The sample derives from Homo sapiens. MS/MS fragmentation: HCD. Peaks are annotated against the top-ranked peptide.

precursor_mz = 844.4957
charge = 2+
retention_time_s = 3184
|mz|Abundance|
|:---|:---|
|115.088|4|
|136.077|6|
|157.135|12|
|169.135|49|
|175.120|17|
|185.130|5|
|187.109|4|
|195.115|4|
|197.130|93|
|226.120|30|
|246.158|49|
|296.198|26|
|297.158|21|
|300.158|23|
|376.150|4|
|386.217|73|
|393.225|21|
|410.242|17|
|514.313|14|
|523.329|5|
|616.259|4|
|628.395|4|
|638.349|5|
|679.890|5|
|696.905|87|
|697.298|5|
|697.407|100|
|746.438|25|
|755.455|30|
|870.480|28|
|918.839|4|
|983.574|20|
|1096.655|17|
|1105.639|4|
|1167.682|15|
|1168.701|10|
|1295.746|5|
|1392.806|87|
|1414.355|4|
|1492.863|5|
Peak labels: AL-28 internal at 157.135 | a2 at 169.135 | y1 at 175.120 | AL internal at 185.130 | b2 at 197.130 | PQ internal at 226.120 | b3 at 296.198 | PQA internal at 297.158 | y4 at 386.217 | PQAL internal at 410.242 | y5 at 514.313 | PQALI internal at 523.329 | y13^2 at 696.905 | y13^2 M+1 at 697.407 | y14^2 at 746.438 | y7 at 755.455 | y8 at 870.480 | y9 at 983.574 | y10 at 1096.655 | y11 at 1167.682 | y12 at 1295.746 | y13 at 1392.806
Call: PVVPQALIDQLKPGGR (confidence 0.90)
Modifications: none
Molecular formula: C76H130N22O21
Calculated monoisotopic mass: 1686.9781 Da
Share of listed intensity explained: 82%
Species: Homo sapiens
Observed mass: 1686.977 Da
Stretches of unproven order: P1-V2, Q10-L11, P13-G15